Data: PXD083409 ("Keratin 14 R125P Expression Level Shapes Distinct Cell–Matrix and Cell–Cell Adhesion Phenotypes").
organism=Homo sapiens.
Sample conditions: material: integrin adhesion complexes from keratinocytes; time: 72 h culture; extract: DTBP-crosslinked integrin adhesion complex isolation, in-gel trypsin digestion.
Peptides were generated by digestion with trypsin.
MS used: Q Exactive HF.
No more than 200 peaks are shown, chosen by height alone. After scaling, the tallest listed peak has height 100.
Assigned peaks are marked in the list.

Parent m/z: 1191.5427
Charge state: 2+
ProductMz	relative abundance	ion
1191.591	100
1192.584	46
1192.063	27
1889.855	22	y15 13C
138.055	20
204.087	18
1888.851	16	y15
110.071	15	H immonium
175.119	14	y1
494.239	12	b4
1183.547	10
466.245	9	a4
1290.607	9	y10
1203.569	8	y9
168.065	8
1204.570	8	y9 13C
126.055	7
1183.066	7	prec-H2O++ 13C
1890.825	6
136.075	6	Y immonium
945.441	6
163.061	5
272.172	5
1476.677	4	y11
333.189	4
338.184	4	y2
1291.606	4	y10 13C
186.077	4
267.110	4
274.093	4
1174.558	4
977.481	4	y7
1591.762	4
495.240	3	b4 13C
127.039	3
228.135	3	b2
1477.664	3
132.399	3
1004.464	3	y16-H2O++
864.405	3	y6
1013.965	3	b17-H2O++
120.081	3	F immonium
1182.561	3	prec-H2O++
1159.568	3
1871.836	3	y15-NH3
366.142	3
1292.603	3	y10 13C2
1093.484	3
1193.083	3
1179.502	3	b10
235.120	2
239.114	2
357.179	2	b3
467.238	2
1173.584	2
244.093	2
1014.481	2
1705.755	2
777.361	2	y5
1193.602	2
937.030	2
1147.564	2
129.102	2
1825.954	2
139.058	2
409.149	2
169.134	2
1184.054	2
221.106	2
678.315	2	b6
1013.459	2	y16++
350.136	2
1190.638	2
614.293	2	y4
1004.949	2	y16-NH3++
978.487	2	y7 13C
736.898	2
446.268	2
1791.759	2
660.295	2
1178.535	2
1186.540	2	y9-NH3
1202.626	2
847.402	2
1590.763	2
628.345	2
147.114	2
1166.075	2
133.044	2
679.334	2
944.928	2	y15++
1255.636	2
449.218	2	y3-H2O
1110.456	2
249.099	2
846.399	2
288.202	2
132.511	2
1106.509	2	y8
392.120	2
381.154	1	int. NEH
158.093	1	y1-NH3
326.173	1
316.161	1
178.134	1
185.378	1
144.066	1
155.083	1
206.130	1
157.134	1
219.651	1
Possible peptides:
1. LNEHPSNNWSPQ(+0.98)LSYFEYR, 0.98
Modifications: deamidation on Q12 | Molecular formula: C108H148N28O34 | Monoisotopic mass: 2381.0713 Da | Cleavages seen: 14 of 18 | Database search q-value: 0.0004 | Source protein: Laminin subunit gamma-2 (LAMC2, Q13753)